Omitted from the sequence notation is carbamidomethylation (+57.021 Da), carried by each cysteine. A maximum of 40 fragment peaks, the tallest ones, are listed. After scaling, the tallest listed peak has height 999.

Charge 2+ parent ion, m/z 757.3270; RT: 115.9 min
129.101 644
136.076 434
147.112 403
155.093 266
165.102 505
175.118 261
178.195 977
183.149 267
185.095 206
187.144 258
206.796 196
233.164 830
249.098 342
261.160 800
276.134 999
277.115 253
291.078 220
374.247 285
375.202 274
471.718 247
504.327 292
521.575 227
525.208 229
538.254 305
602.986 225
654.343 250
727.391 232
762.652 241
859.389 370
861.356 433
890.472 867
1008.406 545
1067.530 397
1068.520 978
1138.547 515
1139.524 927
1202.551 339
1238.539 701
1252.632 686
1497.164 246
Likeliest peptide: FQVMFCYFEDK - 99%
Intensity explained: 27%
Bond coverage: 6 of 10
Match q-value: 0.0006
From protein: Phosphatidylinositol 4-kinase alpha (PI4KA, P42356)
Identified fragments: b2 at 276.134 | y9 at 1238.539 | y1-H2O at 129.101 | y7 at 1008.406 | Y immonium at 136.076 | y6 at 861.356 | y1 at 147.112 | y4 at 538.254 | b3 at 375.202

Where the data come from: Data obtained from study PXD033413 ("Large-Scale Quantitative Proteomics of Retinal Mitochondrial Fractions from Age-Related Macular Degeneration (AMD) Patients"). The sample was prepared from Homo sapiens. Experimental condition: material: retinal pigment epithelium, organelle-enriched fraction; clinical group: early AMD (Minnesota Grading System stage 2). Proteins were digested with trypsin. Mass spectrometer used: Orbitrap Fusion Lumos.